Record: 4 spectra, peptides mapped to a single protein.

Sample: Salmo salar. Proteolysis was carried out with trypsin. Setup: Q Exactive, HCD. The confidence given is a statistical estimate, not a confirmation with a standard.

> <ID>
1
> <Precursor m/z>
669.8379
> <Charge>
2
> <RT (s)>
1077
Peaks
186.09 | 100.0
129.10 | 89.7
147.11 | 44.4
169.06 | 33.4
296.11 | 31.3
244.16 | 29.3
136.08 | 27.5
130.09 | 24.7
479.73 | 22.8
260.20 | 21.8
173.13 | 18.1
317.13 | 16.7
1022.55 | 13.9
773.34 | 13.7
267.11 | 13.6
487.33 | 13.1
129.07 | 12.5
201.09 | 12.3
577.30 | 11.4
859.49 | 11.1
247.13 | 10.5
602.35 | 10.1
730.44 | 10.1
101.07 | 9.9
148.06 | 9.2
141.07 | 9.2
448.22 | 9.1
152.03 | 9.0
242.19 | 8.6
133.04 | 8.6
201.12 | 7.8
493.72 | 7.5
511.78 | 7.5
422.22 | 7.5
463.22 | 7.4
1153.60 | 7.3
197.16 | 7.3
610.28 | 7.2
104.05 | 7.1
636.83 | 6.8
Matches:
1. GQMYEKDVQIK: 99%
Ions assigned:
ion	m/z
Imm-Q	101.07
Imm-M	104.05
y1-H2O	129.10
y1-NH3	130.09
Imm-Y	136.08
y1	147.11
b2-NH3	169.06
b2	186.09
y2-H2O	242.19
y2	260.20
b3	317.13
y4	487.33
y8(2+)	511.78
y9(2+)	577.30
y5	602.35
y6	730.44
y7	859.49
y8	1022.55
y9	1153.60

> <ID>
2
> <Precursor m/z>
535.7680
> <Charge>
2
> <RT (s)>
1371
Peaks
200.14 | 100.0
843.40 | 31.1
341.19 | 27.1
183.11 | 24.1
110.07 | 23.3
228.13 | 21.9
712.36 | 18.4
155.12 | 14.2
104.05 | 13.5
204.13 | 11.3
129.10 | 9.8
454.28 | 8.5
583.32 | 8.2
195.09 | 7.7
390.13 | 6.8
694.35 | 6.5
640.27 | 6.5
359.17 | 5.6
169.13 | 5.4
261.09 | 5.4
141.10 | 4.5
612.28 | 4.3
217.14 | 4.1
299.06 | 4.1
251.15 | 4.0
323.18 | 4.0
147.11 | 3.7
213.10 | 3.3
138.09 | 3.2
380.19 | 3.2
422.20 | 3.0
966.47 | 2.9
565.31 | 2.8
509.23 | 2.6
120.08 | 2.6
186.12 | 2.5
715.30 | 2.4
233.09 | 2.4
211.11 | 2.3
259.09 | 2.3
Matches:
1. NLMEEIHGK: 99%
Ions assigned:
ion	m/z
Imm-M	104.05
Imm-H	110.07
y1-H2O	129.10
y1	147.11
y2-H2O	186.12
internal HG	195.09
a2	200.14
y2	204.13
b2-NH3	211.11
b2	228.13
internal ME-CO	233.09
internal IH	251.15
internal EE	259.09
internal ME	261.09
y3-H2O	323.18
y3	341.19
b3	359.17
internal EIH	380.19
internal MEE	390.13
y7(2+)	422.20
y4	454.28
internal EEIH	509.23
y5-H2O	565.31
y5	583.32
y6-H2O	694.35
y6	712.36
y7	843.40

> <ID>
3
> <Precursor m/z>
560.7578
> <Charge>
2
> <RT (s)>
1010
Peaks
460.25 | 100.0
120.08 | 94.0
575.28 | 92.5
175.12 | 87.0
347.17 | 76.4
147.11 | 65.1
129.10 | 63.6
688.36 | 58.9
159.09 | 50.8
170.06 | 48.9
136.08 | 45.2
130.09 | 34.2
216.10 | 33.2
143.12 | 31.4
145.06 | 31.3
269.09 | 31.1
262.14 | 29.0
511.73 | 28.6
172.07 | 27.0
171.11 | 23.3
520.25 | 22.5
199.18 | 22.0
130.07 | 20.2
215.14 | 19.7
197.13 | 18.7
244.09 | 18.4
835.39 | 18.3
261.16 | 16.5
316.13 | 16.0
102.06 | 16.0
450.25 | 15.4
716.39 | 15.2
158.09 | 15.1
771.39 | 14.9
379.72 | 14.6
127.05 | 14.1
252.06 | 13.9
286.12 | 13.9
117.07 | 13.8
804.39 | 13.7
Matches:
1. NGNM(+15.99)LDIGDR: 99%
Ions assigned:
ion	m/z
y1-NH3	158.09
b2	172.07
y1	175.12
b3-NH3	269.09
b3	286.12
y3	347.17
y4	460.25
y5	575.28
y6	688.36
y7	835.39

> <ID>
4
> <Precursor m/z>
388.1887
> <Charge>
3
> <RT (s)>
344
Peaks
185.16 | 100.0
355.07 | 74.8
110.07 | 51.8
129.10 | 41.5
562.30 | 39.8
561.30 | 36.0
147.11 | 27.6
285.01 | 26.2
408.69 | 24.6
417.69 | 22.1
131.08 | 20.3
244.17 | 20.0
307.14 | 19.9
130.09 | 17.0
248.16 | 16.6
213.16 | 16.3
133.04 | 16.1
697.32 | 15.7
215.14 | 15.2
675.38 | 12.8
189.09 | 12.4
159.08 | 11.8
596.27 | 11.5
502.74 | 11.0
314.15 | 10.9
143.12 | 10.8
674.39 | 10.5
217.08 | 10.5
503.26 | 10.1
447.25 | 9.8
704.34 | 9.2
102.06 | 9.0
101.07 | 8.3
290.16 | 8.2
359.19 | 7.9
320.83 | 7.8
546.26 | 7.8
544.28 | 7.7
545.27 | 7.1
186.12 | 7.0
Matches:
1. ASGLHTSTTC(+57.02)K: 99%
Ions assigned:
ion	m/z
Imm-H	110.07
y1-H2O	129.10
y1-NH3	130.09
a2	131.08
Imm-C(cam)	133.04
y1	147.11
b2	159.08
y2	307.14
y7-H2O(2+)	408.69
y7(2+)	417.69
y9(2+)	502.74
y10(2+)	546.26
y5	596.27
y6	697.32

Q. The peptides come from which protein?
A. C3/C5 convertase (LOC106569366, A0ABM3CUK0).

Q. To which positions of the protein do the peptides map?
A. NGNMLDIGDR (165-174), NLMEEIHGK (395-403), ASGLHTSTTCK (594-604), GQMYEKDVQIK (626-636).

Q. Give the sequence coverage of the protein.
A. 41 of 758 residues; coverage 5%.